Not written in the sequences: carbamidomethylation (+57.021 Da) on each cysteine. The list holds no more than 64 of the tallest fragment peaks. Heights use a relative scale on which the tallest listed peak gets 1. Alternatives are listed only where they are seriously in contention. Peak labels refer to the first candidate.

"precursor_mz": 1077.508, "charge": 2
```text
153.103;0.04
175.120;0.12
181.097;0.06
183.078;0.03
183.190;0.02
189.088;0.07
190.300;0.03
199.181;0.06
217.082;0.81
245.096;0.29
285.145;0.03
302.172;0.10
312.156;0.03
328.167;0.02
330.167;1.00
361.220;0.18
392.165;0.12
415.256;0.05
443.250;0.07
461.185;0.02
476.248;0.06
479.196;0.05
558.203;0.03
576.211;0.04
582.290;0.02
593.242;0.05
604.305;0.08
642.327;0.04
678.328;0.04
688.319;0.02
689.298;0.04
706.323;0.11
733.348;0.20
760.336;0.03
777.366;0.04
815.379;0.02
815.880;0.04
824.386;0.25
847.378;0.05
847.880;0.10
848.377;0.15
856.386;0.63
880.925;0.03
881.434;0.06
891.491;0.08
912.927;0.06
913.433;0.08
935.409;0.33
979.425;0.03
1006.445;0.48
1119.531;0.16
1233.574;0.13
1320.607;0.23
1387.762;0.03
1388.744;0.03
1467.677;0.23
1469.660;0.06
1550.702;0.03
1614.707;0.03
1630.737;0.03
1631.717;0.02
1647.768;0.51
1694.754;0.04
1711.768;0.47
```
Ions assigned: 175.120 is y1+ +R, 361.220 is y3+ +SV, 476.248 is y4+ +D, 604.305 is y5+ +Q, 733.348 is y6+ +E, 848.377 is y7+ +D, 935.409 is y8+ +S, 1006.445 is y9+ +A, 1119.531 is y10+ +L, 1233.574 is y11+ +N, 1320.607 is y12+ +S, 1467.677 is y13+ +F, 1614.707 is y14+ +M[Oxidation], 1711.768 is y15+ +P, 856.386 is y15++, 912.927 is y16++ +I, 217.082 is b2+ +SE, 330.167 is b3+ +I, 443.250 is b4+ +I, 1550.702 is b14+, 1647.768 is y15-CH4SO+, 824.386 is y15-CH4SO++, 847.378 is y15-H2O++, 847.880 is y15-NH3++, 880.925 is y16-CH4SO++, 312.156 is b3-H2O+, 189.088 is a2+, 302.172 is a3+, 415.256 is a4+, 245.096 is int. PM[Oxidation], 392.165 is int. PM[Oxidation]F, 479.196 is int. PM[Oxidation]FS, 593.242 is int. PM[Oxidation]FSN, 706.323 is int. PM[Oxidation]FSNL, 913.433 is y16++ 13C
Top candidate: SEIIPM[Oxidation]FSNLASDEQDSVR
Estimated probability: 99%
PTMs: oxidation on M6
Chemical formula: C90H144N24O35S
Explained intensity: 87%
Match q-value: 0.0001
From protein: Serine/threonine-protein phosphatase 2A 65 kDa regulatory subunit A alpha isoform (PPP2R1A, P30153)
Location: 203-221
Protein's organism: Homo sapiens
Measured neutral mass: 2153.001 Da

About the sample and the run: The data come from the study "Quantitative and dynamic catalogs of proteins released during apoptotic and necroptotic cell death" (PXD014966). Sample species: Homo sapiens. Sample conditions: time: 7 h; method: label-free. Protease used: trypsin. Fragmentation by HCD.